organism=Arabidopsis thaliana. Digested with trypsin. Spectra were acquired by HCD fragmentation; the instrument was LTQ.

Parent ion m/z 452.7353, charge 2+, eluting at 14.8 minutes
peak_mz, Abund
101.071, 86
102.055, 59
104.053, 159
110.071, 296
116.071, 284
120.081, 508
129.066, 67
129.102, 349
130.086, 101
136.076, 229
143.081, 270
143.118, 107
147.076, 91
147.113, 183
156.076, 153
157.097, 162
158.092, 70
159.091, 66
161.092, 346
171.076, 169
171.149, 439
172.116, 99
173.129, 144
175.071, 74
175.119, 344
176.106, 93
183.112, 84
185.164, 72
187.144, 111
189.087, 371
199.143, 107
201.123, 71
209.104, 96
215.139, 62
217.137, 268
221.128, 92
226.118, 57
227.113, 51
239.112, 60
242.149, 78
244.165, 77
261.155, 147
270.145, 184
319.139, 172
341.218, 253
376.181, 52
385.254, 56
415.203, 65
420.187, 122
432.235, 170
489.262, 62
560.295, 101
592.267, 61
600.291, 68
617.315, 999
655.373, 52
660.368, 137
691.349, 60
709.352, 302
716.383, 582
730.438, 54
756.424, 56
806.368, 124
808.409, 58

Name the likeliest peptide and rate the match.
#1 STVGQWAR | almost certain

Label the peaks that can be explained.
y5 at 617.315, y6 at 716.383, b2 at 189.087, a2 at 161.092, y1 at 175.119, b3-H2O at 270.145, y3 at 432.235, b2-H2O at 171.076, y4 at 560.295, imm. Q at 101.071, y1-NH3 at 158.092, y5-NH3 at 600.291, imm. W at 159.091